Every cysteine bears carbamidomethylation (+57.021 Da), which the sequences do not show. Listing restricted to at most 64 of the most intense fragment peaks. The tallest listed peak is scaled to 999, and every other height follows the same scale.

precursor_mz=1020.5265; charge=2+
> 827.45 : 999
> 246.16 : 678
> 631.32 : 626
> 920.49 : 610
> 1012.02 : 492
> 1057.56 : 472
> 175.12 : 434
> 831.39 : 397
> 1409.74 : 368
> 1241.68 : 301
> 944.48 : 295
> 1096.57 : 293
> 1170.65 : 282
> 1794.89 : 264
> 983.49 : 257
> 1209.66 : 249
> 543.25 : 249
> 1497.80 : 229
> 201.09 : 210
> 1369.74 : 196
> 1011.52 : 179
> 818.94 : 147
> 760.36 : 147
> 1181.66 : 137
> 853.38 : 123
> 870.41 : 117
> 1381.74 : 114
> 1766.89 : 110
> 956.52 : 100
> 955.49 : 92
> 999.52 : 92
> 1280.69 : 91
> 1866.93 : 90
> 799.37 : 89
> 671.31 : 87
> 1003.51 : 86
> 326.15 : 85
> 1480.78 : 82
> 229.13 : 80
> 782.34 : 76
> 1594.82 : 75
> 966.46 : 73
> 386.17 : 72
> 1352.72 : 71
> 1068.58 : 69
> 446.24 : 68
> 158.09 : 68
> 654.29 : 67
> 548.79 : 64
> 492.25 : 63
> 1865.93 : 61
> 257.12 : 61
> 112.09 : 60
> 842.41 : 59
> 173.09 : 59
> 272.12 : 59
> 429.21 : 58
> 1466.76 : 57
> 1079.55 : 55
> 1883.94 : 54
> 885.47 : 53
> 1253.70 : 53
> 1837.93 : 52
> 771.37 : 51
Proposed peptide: AEADRQQAILIAEGQAEAR, probability 99%
Mods: none | Intensity explained: 95% | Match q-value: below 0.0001 | Residues whose order the peaks leave open: A1-E2, A16-E17
Peak labels:
112.09  R-NH3 immonium
158.09  y1-NH3
173.09  a2
175.12  y1
201.09  b2
229.13  y2-NH3
246.16  y2
257.12  internal QQ
272.12  b3
386.17  internal AEGQ
429.21  y4-NH3
446.24  y4
492.25  b9++
543.25  b5
548.79  b10++
631.32  y6
654.29  b6-NH3
671.31  b6
760.36  y7
771.37  a7
782.34  b7-NH3
799.37  b7
818.94  y15-NH3++
827.45  y15++
831.39  y8
842.41  a8
853.38  b8-NH3
870.41  b8
920.49  y17++
944.48  y9
955.49  a9
966.46  b9-NH3
983.49  b9
1011.52  precursor-H2O++
1012.02  precursor-NH3++
1057.56  y10
1068.58  a10
1079.55  b10-NH3
1096.57  b10
1170.65  y11
1181.66  a11
1209.66  b11
1241.68  y12
1280.69  b12
1352.72  y13-NH3
1369.74  y13
1381.74  a13
1409.74  b13
1466.76  b14
1480.78  y14-NH3
1497.80  y14
1594.82  b15
1766.89  a17
1794.89  b17
1837.93  a18
1865.93  b18
1866.93  b18 13C

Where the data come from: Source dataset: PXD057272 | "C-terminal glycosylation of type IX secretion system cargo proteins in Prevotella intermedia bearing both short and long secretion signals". Biological source: Prevotella intermedia ATCC 25611 = DSM 20706. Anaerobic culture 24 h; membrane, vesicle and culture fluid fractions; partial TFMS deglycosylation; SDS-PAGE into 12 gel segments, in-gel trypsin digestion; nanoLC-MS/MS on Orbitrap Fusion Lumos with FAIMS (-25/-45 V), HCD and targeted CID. Experimental condition: strain: ATCC 25611; medium: brain-heart infusion and tryptic soy broth with hemin, vitamin K and cysteine; time: 24 h growth. Cleaved with trypsin. Spectra from Orbitrap Fusion Lumos.